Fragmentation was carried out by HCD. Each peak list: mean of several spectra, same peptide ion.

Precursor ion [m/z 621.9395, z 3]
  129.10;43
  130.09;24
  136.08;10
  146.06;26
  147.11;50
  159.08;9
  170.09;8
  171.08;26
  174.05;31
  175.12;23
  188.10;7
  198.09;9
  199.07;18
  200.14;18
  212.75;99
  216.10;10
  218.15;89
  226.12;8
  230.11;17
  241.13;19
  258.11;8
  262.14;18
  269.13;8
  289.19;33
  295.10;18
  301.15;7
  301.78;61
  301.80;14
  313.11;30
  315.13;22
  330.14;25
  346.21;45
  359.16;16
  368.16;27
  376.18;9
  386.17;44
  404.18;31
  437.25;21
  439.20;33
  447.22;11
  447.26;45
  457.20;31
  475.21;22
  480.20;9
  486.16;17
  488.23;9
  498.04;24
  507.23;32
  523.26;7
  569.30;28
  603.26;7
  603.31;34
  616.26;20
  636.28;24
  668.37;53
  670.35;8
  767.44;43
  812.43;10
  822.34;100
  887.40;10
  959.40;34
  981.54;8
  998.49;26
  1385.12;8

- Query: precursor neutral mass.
  M = (m/z − 1.00728) × 3 = 1862.797 Da.

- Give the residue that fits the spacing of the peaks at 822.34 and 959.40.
  Taking the difference yields 137.06, in agreement with histidine (H), residue mass 137.06.

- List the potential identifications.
  QSNW[Trp->Kynurenin]LSGQHGEEGGSMR (prob. 99%)

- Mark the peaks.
  822.34 -> y8+; 959.40 -> y9+; 507.23 -> y5+; 313.11 -> b3-NH3+; 330.14 -> b3+; 636.28 -> y6+; 175.12 -> y1+; 616.26 -> y12++; 199.07 -> b2-NH3+; 887.40 -> b8-H2O+; 216.10 -> b2+; 198.09 -> b2-H2O+; 480.20 -> y9++; 188.10 -> a2+